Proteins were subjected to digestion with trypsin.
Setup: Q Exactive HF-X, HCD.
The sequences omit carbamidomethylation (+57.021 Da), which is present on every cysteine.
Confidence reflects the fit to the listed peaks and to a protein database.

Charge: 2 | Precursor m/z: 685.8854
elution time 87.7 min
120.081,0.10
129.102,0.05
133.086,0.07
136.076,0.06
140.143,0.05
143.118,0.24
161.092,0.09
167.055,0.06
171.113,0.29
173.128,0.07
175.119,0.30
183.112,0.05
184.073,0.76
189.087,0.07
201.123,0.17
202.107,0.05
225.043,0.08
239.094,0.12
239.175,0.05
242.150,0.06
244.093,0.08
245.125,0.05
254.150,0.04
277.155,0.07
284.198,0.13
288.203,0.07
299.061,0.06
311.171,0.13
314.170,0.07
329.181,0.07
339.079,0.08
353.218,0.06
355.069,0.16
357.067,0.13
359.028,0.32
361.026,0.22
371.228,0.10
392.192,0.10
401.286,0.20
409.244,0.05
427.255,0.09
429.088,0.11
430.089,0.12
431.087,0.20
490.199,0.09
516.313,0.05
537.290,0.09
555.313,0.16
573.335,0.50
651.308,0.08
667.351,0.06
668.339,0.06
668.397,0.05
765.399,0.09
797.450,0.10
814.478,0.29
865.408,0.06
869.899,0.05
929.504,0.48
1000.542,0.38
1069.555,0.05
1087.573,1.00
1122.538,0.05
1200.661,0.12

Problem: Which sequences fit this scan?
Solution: GLISADQLGDLLR - 99%

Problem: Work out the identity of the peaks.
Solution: 143.118 [a2], 171.113 [b2], 173.128 [int(IS-CO)], 175.119 [y1], 183.112 [int(IS-H2O)], 201.123 [int(IS)], 242.150 [int(QL)], 244.093 [int(DQ)], 284.198 [b3], 288.203 [y2], 353.218 [b4-H2O], 371.228 [b4], 401.286 [y3], 516.313 [y4], 573.335 [y5], 797.450 [y7-NH3], 814.478 [y7], 929.504 [y8], 1000.542 [y9], 1069.555 [y10-H2O], 1087.573 [y10], 1200.661 [y11]

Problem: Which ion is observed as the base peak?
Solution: The peak at m/z 1087.573 is y10: the last 10 residues (SADQLGDLLR), charge 1+.